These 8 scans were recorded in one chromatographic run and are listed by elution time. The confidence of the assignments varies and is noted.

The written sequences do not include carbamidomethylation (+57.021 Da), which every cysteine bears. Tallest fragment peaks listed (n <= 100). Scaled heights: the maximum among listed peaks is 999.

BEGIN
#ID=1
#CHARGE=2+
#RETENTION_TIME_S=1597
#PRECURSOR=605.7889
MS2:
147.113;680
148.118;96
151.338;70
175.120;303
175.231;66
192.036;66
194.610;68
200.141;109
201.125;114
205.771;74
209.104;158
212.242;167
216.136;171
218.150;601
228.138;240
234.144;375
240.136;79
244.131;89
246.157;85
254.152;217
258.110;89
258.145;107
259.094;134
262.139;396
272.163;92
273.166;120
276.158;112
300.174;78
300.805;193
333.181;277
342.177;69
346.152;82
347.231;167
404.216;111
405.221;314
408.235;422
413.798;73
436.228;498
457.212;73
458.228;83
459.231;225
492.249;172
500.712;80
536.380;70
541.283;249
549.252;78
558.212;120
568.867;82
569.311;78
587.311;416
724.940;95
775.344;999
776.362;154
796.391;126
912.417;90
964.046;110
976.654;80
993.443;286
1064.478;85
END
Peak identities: {"147.113": "y1", "218.150": "y2", "333.181": "y3", "549.252": "y5", "775.344": "y7", "912.417": "y8", "228.138": "b3", "436.228": "b5", "993.443": "b10", "1064.478": "b11", "201.125": "y2-NH3", "258.145": "b6-H2O^2+", "200.141": "a3", "408.235": "a5", "558.212": "int(PESED)", "148.118": "y1 M+1"}
Best hit: GGLAHPESEDAK
Conf.: very strong
Calculated monoisotopic mass: 1209.5626 Da
Matched intensity: 44%
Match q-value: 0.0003

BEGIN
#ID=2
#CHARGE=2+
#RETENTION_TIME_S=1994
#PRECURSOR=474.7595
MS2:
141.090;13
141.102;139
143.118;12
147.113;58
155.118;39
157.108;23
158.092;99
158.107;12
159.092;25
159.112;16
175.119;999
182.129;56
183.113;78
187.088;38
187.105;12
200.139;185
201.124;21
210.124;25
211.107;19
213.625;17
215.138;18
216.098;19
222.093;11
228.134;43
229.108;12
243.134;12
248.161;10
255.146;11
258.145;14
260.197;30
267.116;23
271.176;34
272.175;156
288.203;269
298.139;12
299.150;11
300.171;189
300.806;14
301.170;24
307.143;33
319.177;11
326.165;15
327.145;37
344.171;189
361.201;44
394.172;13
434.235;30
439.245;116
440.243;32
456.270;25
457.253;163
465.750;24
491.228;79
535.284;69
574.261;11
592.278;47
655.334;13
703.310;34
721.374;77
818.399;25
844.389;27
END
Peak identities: {"175.119": "y1", "434.235": "y4", "535.284": "y5", "228.134": "b2", "157.108": "y1-H2O", "158.092": "y1-NH3", "210.124": "b2-H2O", "211.107": "b2-NH3", "298.139": "b3-NH3", "655.334": "b7-H2O", "200.139": "a2", "465.750": "precursor-H2O^2+", "183.113": "int(VT-H2O)", "201.124": "int(VT)"}
Best hit: QVSVTASTR
Conf.: very strong
Calculated monoisotopic mass: 947.5036 Da
Matched intensity: 42%
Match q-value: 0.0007

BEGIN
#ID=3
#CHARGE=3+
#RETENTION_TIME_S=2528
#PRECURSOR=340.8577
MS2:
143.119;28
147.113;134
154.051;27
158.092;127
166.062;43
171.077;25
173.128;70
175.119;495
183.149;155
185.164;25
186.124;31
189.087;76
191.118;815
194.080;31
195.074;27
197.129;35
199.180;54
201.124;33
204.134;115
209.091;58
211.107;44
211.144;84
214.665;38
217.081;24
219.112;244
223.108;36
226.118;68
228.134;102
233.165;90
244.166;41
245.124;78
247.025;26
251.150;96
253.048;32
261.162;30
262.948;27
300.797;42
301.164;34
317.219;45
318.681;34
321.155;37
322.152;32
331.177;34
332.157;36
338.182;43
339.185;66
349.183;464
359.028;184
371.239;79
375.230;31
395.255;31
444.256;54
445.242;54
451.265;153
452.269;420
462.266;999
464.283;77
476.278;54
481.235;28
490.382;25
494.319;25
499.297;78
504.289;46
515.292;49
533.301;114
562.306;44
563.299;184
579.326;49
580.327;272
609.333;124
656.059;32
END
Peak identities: {"175.119": "y1", "371.239": "y3", "186.124": "y3^2+", "499.297": "y4", "318.681": "y5^2+", "158.092": "y1-NH3"}
Best hit: DGVLHQPVR
Conf.: moderate

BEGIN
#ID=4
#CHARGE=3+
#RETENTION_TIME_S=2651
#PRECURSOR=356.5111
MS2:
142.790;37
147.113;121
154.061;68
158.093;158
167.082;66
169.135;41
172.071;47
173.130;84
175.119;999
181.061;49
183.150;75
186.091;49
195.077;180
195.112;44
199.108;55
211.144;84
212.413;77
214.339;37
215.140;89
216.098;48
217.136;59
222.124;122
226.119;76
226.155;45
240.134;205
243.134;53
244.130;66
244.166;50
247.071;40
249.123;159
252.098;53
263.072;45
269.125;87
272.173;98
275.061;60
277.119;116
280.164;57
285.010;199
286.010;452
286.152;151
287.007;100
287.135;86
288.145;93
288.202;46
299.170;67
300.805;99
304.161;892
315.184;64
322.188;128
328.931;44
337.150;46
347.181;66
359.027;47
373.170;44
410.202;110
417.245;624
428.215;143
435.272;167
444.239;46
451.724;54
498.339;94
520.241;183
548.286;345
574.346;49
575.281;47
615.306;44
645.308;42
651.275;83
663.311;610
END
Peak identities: {"175.119": "y1", "304.161": "y2", "417.245": "y3", "548.286": "y4", "663.311": "y5", "277.119": "b2", "520.241": "b4", "651.275": "b5", "158.093": "y1-NH3", "286.152": "y2-H2O", "287.135": "y2-NH3", "645.308": "y5-H2O", "451.724": "y7-H2O^2+", "249.123": "a2", "215.140": "int(IE-CO)", "243.134": "int(IE)", "244.130": "int(KD)", "373.170": "int(EKD)"}
Best hit: FEKDMIER
Conf.: very strong
Calculated monoisotopic mass: 1066.5117 Da
Matched intensity: 52%
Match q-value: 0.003

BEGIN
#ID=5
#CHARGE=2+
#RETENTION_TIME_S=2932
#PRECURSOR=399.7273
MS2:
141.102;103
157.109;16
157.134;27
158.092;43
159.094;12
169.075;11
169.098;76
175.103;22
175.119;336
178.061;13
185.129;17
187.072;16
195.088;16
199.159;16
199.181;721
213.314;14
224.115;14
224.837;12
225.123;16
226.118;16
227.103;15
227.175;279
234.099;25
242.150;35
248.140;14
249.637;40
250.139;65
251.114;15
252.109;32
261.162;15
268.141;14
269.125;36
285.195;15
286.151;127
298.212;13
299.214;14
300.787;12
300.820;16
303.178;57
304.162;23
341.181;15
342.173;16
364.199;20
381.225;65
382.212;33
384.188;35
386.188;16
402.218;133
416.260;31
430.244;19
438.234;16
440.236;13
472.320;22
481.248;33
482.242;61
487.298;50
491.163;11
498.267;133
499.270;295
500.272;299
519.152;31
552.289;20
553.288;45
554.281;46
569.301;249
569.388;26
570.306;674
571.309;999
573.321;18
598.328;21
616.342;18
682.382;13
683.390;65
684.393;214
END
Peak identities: {"175.119": "y1", "303.178": "y3", "416.260": "y4", "487.298": "y5", "225.123": "b2", "157.109": "y1-H2O", "158.092": "y1-NH3", "286.151": "y3-NH3", "159.094": "y1-NH3 M+1"}
Best hit: [-17.0265]-QLSALGAR
Conf.: strong
Calculated monoisotopic mass: 797.4396 Da
Matched intensity: 11%
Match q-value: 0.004

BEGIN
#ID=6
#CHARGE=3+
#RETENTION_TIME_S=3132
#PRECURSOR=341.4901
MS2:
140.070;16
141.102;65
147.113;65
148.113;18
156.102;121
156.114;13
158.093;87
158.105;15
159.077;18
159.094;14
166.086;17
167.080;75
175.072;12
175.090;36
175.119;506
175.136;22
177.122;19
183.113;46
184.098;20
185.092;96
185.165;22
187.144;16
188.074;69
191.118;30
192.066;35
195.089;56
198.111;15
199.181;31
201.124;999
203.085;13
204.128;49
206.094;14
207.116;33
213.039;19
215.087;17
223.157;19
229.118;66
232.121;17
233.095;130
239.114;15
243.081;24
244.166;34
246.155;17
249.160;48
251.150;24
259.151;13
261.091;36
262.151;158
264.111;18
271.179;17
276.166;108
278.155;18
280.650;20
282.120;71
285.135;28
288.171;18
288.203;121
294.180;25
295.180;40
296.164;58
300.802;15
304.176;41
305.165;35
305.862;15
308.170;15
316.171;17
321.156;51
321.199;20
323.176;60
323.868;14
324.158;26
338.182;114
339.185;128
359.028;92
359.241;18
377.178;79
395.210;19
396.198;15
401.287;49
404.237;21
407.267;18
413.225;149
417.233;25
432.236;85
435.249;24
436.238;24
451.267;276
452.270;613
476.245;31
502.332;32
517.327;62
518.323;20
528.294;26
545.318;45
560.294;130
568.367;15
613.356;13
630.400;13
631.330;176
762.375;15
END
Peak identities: {"175.119": "y1", "276.166": "y2", "413.225": "y3", "207.116": "y3^2+", "560.294": "y4", "280.650": "y4^2+", "631.330": "y5", "316.171": "y5^2+", "762.375": "y6", "261.091": "b2", "158.093": "y1-NH3", "395.210": "y3-H2O", "396.198": "y3-NH3", "198.111": "y3-H2O^2+", "243.081": "b2-H2O", "233.095": "a2", "159.094": "y1-NH3 M+1"}
Best hit: MEMAFHTR
Conf.: very strong
Calculated monoisotopic mass: 1021.4474 Da
Matched intensity: 23%
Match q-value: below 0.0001

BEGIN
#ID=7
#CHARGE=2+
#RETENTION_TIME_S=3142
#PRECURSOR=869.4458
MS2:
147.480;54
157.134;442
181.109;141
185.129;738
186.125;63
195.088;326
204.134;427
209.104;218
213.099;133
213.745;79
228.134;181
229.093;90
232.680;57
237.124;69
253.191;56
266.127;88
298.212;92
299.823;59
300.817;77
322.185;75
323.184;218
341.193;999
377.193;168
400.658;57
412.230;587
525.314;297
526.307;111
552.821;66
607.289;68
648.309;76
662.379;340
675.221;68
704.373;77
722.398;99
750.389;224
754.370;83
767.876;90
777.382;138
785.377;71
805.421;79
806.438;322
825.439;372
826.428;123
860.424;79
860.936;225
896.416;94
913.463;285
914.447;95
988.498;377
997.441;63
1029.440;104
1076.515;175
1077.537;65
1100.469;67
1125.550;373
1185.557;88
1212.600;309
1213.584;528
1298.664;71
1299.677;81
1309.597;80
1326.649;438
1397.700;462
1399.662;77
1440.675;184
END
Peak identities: {"204.134": "y2", "341.193": "y3", "412.230": "y4", "525.314": "y5", "662.379": "y6", "825.439": "y7", "988.498": "y8", "1125.550": "y9", "1212.600": "y10", "1440.675": "y12", "777.382": "y13^2+", "185.129": "b2", "298.212": "b3", "750.389": "b7", "913.463": "b8", "1076.515": "b9", "1213.584": "b10", "607.289": "b10^2+", "1326.649": "b11", "1397.700": "b12", "767.876": "b13^2+", "186.125": "y2-H2O", "323.184": "y3-H2O", "1309.597": "y11-NH3", "896.416": "b8-NH3", "157.134": "a2", "722.398": "a7", "1298.664": "a11", "860.936": "precursor-NH3^2+", "181.109": "int(AH-CO)", "195.088": "int(HG)", "209.104": "int(AH)", "228.134": "int(LN)", "229.093": "int(NN)", "266.127": "int(AHG)", "322.185": "int(HLA)", "1299.677": "a11 M+1"}
Best hit: ALLNNSHYYHLAHGK
Conf.: very strong
Calculated monoisotopic mass: 1736.8747 Da
Matched intensity: 80%
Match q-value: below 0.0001

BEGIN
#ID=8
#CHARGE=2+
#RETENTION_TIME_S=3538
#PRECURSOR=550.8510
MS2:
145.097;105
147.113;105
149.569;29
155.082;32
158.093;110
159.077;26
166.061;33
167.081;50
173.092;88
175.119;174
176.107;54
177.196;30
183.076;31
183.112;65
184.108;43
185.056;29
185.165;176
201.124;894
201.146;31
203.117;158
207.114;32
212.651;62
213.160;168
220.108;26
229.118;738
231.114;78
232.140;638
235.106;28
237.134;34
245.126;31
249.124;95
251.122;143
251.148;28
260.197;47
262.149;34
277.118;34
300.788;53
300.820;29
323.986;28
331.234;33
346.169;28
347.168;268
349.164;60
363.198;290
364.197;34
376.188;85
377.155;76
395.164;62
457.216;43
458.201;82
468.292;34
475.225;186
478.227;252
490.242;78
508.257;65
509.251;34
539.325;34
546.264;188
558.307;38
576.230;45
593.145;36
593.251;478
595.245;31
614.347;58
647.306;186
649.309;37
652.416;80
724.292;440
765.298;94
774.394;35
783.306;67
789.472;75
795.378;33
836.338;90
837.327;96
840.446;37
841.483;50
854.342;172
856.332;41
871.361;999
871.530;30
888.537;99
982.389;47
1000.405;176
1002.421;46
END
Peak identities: {"147.113": "y1", "260.197": "y2", "331.234": "y3", "468.292": "y4", "539.325": "y5", "652.416": "y6", "789.472": "y7", "888.537": "y8", "213.160": "b2", "185.165": "a2"}
Best hit: IVVHLAHALK
Conf.: strong
Calculated monoisotopic mass: 1099.6866 Da
Matched intensity: 8%
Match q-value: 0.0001

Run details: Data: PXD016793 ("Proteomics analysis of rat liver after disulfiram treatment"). The origin of the sample is Rattus norvegicus. The sample: strain: Sprague-Dawley; material: liver; treatment: disulfiram; dose: 100 mg/kg body weight; medium: standard diet; time: 12 weeks. Proteolysis was carried out with trypsin. The instrument was Q Exactive, and the fragmentation method was HCD.